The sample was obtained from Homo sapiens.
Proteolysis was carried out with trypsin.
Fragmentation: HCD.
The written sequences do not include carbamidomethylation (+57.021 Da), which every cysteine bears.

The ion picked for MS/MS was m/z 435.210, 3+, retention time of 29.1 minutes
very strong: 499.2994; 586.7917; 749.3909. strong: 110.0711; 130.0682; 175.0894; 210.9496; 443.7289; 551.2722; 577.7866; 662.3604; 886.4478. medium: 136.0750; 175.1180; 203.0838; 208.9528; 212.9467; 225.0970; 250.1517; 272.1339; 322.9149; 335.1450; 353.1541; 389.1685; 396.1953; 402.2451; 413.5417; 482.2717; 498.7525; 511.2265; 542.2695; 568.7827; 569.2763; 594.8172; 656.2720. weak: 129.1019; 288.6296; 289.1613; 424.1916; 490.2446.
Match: MASQHSYPLNR
Confidence in the match: 99%
Elemental formula: C55H86N18O17S | Monoisotopic mass: 1302.6139 Da | Share of listed intensity explained: 81% | Bond coverage: 9 of 10 | Species: Homo sapiens | Measured neutral mass: 1302.608 Da
Fragment assignments:
110.0711	immonium H
136.0750	immonium Y
175.0894	a2
175.1180	y1
203.0838	b2
225.0970	internal HS
250.1517	y4++
272.1339	y2-NH3
289.1613	y2
335.1450	internal SQH-H2O
353.1541	internal SQH
402.2451	y3
424.1916	internal ASQH
443.7289	y7++
482.2717	y4-NH3
498.7525	y8-H2O++
499.2994	y4
542.2695	y9-H2O++
551.2722	y9++
577.7866	y10-H2O++
586.7917	y10++
662.3604	y5
749.3909	y6
886.4478	y7